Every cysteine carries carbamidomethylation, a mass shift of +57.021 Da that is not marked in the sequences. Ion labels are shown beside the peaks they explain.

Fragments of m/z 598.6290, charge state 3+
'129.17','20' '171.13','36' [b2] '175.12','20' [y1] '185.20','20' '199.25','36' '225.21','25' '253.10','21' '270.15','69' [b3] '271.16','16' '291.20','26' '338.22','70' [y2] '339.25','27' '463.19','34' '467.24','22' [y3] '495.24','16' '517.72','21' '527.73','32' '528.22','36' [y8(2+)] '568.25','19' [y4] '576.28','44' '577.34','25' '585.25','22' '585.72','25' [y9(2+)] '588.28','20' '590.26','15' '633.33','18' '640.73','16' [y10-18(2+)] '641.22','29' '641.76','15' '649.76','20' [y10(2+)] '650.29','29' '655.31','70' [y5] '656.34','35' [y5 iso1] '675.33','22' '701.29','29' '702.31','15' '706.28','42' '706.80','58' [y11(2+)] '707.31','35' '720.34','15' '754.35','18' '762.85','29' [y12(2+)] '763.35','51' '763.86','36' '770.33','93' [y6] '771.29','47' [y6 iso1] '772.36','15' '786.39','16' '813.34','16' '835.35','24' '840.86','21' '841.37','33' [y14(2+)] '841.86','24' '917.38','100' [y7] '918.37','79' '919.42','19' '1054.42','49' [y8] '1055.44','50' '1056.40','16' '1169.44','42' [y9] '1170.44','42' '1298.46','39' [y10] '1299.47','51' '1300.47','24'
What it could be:
* IGVLIEDHFDSTEYR: high, 99%
Elemental formula: C80H120N20O27
Calculated monoisotopic mass: 1792.8632 Da
Explained intensity: 44%
Backbone bonds with an ion: 14 of 14
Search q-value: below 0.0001
Protein: ThiJ/PfpI (Tery_5019, Q10UZ3)
Species: Trichodesmium erythraeum
Measured neutral mass: 1792.865 Da

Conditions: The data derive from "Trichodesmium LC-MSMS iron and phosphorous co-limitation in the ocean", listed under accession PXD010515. The specimen is from Trichodesmium erythraeum IMS101. Sample conditions: strain: IMS101. Digestion: trypsin. Instrument: Orbitrap Fusion. Fragments were measured at unit resolution, so match them within 0.5 m/z.